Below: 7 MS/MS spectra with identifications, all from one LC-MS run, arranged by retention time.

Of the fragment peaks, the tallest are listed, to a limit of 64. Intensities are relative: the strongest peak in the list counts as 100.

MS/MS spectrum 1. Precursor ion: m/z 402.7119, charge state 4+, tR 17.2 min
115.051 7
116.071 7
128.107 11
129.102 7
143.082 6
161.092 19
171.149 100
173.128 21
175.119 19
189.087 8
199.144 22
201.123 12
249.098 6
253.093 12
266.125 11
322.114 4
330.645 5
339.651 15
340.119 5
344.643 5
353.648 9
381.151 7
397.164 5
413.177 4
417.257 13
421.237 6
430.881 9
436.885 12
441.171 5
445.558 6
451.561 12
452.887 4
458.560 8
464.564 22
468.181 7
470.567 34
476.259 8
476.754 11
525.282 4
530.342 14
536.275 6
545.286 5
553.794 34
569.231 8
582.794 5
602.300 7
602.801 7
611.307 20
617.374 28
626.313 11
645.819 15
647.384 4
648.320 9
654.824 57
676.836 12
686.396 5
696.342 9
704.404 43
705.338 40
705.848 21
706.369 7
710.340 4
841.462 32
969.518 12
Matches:
1) VVTSDHQHSSLK[+114.0429]R 99%
Calculated mass: 1606.8176 Da
Peak assignments:
ion	m/z
y1	175.119
y2	417.257
y3	530.342
y4	617.374
y5	704.404
y6	841.462
y6^2+	421.237
y7	969.518
y8^2+	553.794
y9^2+	611.307
y10^2+	654.824
y10^3+	436.885
y11^3+	470.567
b2	199.144
y5-H2O	686.396
y7-H2O^2+	476.259
y7-NH3^2+	476.754
y8-NH3^2+	545.286
y9-H2O^2+	602.300
y10-H2O^2+	645.819
y11-H2O^2+	696.342
a2	171.149
int(TS-CO)	161.092
int(VT-CO)	173.128
int(TS)	189.087
int(VT)	201.123
int(DH)	253.093
int(HQ)	266.125
int(DHQ)	381.151
int(TSDH)	441.171
int(SDHQ)	468.181
y9-H2O^2+ isotope	602.801

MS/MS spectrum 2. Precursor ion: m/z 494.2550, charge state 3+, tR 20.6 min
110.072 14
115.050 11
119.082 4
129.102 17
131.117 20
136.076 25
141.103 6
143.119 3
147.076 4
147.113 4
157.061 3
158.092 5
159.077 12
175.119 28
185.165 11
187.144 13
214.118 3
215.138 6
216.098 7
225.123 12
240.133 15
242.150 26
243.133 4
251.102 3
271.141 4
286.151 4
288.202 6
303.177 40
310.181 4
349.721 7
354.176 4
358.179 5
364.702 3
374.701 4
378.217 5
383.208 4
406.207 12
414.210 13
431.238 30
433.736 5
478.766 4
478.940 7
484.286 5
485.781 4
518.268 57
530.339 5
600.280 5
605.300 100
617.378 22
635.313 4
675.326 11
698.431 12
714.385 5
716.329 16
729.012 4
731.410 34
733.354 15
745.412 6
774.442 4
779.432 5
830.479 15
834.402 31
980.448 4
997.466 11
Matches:
1) IQK[+114.0429]YTQSSQGAR 99%
Calculated mass: 1479.7430 Da
Peak assignments:
ion	m/z
y1	175.119
y3	303.177
y4	431.238
y5	518.268
y6	605.300
y7	733.354
y8	834.402
y9	997.466
b2	242.150
b3	484.286
b5^2+	374.701
y1-NH3	158.092
y3-NH3	286.151
y4-NH3	414.210
y7-NH3	716.329
y7-H2O^2+	358.179
y9-NH3	980.448
y11-H2O^2+	675.326
b2-NH3	225.123
int(QS)	216.098
int(K[+114.0429]Y)	406.207
int(QK[+114.0429]YT)	635.313
immonium Y	136.076

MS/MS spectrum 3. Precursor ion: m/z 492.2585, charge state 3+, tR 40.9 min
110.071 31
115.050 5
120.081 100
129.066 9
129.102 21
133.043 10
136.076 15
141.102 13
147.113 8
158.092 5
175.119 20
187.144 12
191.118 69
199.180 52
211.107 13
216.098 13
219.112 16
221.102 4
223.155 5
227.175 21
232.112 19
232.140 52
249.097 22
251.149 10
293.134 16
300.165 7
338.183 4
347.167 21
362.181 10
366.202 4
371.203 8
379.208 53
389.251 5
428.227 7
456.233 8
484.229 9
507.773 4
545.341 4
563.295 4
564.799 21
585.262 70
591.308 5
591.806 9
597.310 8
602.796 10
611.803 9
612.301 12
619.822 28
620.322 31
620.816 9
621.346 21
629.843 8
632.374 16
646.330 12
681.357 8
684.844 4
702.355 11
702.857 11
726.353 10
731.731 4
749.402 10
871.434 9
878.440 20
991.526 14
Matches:
1) AFQHLEQK[+114.0429]FGR 99%
Calculated mass: 1473.7477 Da
Peak assignments:
ion	m/z
y1	175.119
y2	232.140
y3	379.208
y4	621.346
y5	749.402
y6	878.440
y7	991.526
y8^2+	564.799
y10^2+	702.355
b2	219.112
b3	347.167
b4	484.229
b5	597.310
b6	726.353
y1-NH3	158.092
y3-NH3	362.181
y9-H2O^2+	619.822
y9-NH3^2+	620.322
a2	191.118
a4	456.233
int(HL-CO)	223.155
int(HL)	251.149
int(QK[+114.0429])	371.203
immonium H	110.071
immonium F	120.081
y10^2+ isotope	702.857

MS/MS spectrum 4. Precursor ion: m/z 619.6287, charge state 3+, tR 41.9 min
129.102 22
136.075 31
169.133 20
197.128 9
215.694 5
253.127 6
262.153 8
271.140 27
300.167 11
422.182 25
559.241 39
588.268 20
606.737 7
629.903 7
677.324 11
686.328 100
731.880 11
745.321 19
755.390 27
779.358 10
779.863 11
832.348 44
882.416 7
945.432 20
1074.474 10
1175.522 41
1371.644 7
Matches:
1) GK[+114.0429]GEPVTELSWHSC[+57.0215]R 99%
Calculated mass: 1855.8635 Da
Peak assignments:
ion	m/z
y3	422.182
y4	559.241
y5	745.321
y6	832.348
y7	945.432
y8	1074.474
y9	1175.522
y9^2+	588.268
y11	1371.644
y11^2+	686.328
y13^2+	779.358
b2	300.167
y11-H2O^2+	677.324
int(PV-CO)	169.133
int(PV)	197.128
y13^2+ isotope	779.863

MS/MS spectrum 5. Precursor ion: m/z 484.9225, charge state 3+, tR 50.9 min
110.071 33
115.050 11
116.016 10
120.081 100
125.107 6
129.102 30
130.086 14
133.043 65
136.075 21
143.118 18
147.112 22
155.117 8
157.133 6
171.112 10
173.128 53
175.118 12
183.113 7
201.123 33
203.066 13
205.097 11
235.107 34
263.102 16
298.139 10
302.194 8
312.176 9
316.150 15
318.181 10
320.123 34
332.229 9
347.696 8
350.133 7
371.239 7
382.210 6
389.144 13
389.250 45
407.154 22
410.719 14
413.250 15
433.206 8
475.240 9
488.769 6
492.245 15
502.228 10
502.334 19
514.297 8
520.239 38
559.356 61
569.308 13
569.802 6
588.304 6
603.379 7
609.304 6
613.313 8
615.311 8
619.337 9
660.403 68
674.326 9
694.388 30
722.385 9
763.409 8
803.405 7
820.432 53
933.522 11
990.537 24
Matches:
1) LSDFGLC[+57.0215]TGLK[+114.0429]K 99%
Calculated mass: 1451.7442 Da
Peak assignments:
ion	m/z
y1	147.112
y2	389.250
y3	502.334
y4	559.356
y5	660.403
y6	820.432
y6^2+	410.719
y7	933.522
y8	990.537
y9^2+	569.308
b2	201.123
b3	316.150
b5	520.239
y1-H2O	129.102
y1-NH3	130.086
y2-H2O	371.239
y6-NH3	803.405
b2-H2O	183.113
b3-H2O	298.139
b5-H2O	502.228
b6-H2O	615.311
a2	173.128
a5	492.245
int(GL-CO)	143.118
int(GL)	171.112
int(SD)	203.066
int(FG)	205.097
int(DF-CO)	235.107
int(DF)	263.102
int(FGL)	318.181
int(DFG)	320.123
int(SDF)	350.133
int(SDFG)	407.154
int(GLK[+114.0429])	413.250
int(DFGL)	433.206
int(TGLK[+114.0429])	514.297
immonium F	120.081
immonium C(cam)	133.043

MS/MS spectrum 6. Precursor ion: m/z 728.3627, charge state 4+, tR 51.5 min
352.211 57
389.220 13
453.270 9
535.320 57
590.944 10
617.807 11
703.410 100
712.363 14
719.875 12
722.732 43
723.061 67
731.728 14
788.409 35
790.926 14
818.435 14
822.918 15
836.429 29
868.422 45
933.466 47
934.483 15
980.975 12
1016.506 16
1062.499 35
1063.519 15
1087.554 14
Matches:
1) M[+15.9949]PLK[+114.0429]TLHPLLEDGC[+57.0215]IEDDPAPYKK 90%
Calculated mass: 2909.4303 Da
Peak assignments:
ion	m/z
y4	535.320
y6	703.410
y6^2+	352.211
y7	818.435
y8	933.466
y9	1062.499
b13^2+	788.409
b14^2+	868.422
b7-NH3	934.483
b16-NH3^2+	980.975
prec-CH4SO^4+	712.363
int(PLLE)	453.270

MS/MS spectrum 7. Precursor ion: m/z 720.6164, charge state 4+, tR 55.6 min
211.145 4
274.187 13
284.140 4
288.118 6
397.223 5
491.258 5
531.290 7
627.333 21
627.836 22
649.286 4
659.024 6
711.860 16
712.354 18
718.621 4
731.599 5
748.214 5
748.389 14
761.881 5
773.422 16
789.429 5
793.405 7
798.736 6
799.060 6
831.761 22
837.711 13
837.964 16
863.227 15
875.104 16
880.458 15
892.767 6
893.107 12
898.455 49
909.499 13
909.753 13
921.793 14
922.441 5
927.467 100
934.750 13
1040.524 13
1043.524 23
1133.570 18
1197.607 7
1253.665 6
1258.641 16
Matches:
1) VSAEVQSVKEEQAHVEQEVK[+114.0429]QEVR 90%
Calculated mass: 2878.4421 Da
Peak assignments:
ion	m/z
y2	274.187
y4	531.290
y5	773.422
y9	1258.641
y16^2+	1040.524
y18^2+	1133.570
y19^2+	1197.607
y19^3+	798.736
y20^3+	831.761
y22^3+	898.455
y23^3+	927.467
b14^2+	761.881
int(SAE)	288.118

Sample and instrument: organism=Mus musculus. Sample details: material: macrophages; treatment: interleukin-4; extract: K-ε-GG ubiquitin remnant peptide enrichment. The proteins were cleaved with trypsin. Fragmentation: HCD; instrument: Q Exactive.